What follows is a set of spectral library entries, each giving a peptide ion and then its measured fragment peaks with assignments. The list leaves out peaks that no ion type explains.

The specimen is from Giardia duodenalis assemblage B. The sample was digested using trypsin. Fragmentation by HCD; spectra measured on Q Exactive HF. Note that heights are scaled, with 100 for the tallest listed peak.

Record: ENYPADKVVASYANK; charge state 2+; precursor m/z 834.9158
129.1022 : 50 y1-H2O
130.0860 : 13 y1-NH3
136.0756 : 77 Y immonium
147.1127 : 26 y1
169.0963 : 6 int(PA)
226.0819 : 38 b2-H2O
243.1427 : 6 y2-H2O
244.0925 : 100 b2
244.1284 : 18 y2-NH3
261.1554 : 47 y2
284.1245 : 21 int(PAD)
332.1941 : 20 y3
389.1458 : 10 b3-H2O
407.1555 : 18 b3
412.2215 : 18 int(PADK)
495.2567 : 12 y4
511.2881 : 10 int(PADKV)
582.2913 : 18 y5
610.3539 : 10 int(PADKVV)
623.3272 : 8 y12-NH3(2+)
631.8397 : 90 y12(2+)
653.3253 : 33 y6
704.8625 : 7 y13-NH3(2+)
713.3718 : 38 y13(2+)
752.3925 : 25 y7
770.3997 : 7 y14(2+)
825.9106 : 43 precursor-H2O(2+)
851.4694 : 19 y8
899.4121 : 8 b8-H2O
917.4313 : 9 b8
979.5582 : 20 y9
1087.5331 : 7 b10
1094.5725 : 14 y10
1262.6711 : 75 y12
1425.7560 : 7 y13
Confidence in the match: secure, 99%